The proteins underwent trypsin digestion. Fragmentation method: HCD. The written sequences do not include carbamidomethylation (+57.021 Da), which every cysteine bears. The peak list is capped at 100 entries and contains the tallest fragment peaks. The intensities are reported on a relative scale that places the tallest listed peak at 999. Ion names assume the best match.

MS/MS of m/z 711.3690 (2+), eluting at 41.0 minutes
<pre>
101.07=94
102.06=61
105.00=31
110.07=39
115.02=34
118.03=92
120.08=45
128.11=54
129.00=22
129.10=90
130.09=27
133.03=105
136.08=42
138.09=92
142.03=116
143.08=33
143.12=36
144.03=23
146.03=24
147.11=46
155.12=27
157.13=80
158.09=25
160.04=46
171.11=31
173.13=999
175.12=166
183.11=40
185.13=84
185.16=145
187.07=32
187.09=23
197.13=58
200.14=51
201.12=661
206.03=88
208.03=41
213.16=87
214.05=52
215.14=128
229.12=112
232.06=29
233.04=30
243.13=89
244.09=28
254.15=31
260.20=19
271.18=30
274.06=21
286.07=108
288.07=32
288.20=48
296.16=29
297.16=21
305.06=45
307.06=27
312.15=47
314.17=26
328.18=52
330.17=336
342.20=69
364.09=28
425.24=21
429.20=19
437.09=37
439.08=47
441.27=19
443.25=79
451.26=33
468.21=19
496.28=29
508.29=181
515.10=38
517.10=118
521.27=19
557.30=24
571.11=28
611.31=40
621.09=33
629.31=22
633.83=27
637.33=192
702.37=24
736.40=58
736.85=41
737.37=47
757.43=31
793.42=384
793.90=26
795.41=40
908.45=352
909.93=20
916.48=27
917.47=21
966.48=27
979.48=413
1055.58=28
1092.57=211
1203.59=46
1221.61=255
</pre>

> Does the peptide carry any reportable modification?
Negative.

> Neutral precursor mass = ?
Result 1420.723 Da; calc: (m/z − 1.00728) × 2.

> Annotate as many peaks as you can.
- y1, 175.12
- y2, 288.20
- y3, 451.26
- y4, 508.29
- y5, 637.33
- y6, 736.40
- y7, 793.42
- y8, 908.45
- y9, 979.48
- y10, 1092.57
- y11, 1221.61
- y11++, 611.31
- b2, 201.12
- b3, 330.17
- b4, 443.25
- b6, 629.31
- y1-NH3, 158.09
- y2-NH3, 271.18
- y11-H2O, 1203.59
- b2-H2O, 183.11
- b3-H2O, 312.15
- b4-H2O, 425.24
- b5-H2O, 496.28
- a2, 173.13
- parent-H2O++, 702.37
- internal LA-CO, 157.13
- internal LA, 185.13
- internal AD, 187.07
- internal EL-CO, 215.14
- internal VE, 229.12
- internal EL, 243.13
- internal ADG, 244.09
- internal ELA-H2O, 296.16
- internal ELA, 314.17
- internal VEL, 342.20
- internal ELAD, 429.20
- imm. E, 102.06
- imm. Y, 136.08

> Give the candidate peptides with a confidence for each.
TVELADGVEGYLR
Conf.: 99%

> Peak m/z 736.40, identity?
The peak at m/z 736.40 is y6: the last 6 residues (VEGYLR), charge 1+.